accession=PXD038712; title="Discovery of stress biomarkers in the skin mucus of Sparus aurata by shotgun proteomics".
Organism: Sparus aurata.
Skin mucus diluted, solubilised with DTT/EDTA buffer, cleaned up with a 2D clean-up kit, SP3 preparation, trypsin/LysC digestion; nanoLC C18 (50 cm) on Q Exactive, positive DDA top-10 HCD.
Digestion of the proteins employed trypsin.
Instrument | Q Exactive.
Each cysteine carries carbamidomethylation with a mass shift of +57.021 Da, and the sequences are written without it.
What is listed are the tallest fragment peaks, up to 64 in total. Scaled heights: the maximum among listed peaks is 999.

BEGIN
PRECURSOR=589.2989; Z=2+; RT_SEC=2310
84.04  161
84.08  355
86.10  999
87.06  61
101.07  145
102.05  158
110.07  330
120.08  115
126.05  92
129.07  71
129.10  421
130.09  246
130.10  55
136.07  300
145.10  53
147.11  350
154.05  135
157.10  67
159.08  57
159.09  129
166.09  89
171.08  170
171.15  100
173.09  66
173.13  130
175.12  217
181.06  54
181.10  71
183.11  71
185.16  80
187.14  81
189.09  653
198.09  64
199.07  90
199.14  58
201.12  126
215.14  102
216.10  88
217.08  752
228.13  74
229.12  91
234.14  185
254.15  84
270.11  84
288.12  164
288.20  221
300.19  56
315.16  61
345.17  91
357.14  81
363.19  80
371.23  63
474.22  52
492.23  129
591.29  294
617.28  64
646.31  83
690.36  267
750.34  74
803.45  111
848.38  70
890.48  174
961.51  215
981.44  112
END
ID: SEASLVVEESK, high
PTMs: none | Molecular formula: C49H84N12O21 | Share of listed intensity explained: 66% | Bond coverage: 9 of 10 | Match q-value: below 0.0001 | Observed mass: 1176.583 Da | Stretches of unproven order: S1-E2
Assigned peaks:
m/z 86.10: L/I immonium
m/z 217.08: b2
m/z 189.09: a2
m/z 129.10: y1-H2O
m/z 84.08: K-NH3 immonium
m/z 147.11: y1
m/z 591.29: y5
m/z 690.36: y6
m/z 130.09: y1-NH3
m/z 961.51: y9
m/z 234.14: y2
m/z 890.48: y8
m/z 288.12: b3
m/z 84.04: E-H2O immonium
m/z 102.05: E immonium
m/z 173.13: int(SL-CO)
m/z 492.23: y4
m/z 201.12: int(SL)
m/z 803.45: y7
m/z 171.15: int(VV-CO)
m/z 345.17: y3-H2O
m/z 229.12: int(VE)
m/z 199.07: b2-H2O
m/z 270.11: b3-H2O
m/z 357.14: b4-H2O
m/z 363.19: y3
m/z 183.11: int(SL-H2O)
m/z 371.23: int(ASLV)
m/z 199.14: int(VV)
m/z 159.08: int(AS)
m/z 300.19: int(SLV)
m/z 474.22: y4-H2O